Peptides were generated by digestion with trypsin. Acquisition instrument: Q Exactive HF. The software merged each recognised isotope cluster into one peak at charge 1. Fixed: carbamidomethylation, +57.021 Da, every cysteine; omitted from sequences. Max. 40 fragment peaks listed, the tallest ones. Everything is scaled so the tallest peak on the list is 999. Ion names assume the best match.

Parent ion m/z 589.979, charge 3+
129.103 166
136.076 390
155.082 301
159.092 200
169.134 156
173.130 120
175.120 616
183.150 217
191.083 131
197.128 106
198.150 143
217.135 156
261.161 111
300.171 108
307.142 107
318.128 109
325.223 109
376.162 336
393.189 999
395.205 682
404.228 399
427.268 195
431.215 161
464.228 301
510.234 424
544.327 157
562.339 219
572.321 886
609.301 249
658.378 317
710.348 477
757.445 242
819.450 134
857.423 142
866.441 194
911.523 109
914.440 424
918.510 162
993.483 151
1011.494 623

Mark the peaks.
- 136.076: imm. Y
- 155.082: int. PG
- 159.092: imm. W
- 169.134: int. VP-CO
- 175.120: y1+
- 197.128: int. VP
- 300.171: int. IW
- 318.128: int. WM
- 395.205: y3+
- 431.215: int. IWM
- 510.234: y4+
- 609.301: y5+
- 658.378: b5+
- 710.348: y6+
- 757.445: b6+
- 857.423: y7+
- 911.523: b8+
- 914.440: y8+
- 993.483: y9-H2O+
- 1011.494: y9+

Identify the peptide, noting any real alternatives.
KVIWMVPGFTVDGYR
Reliability: firm, 99%
Other contenders: none found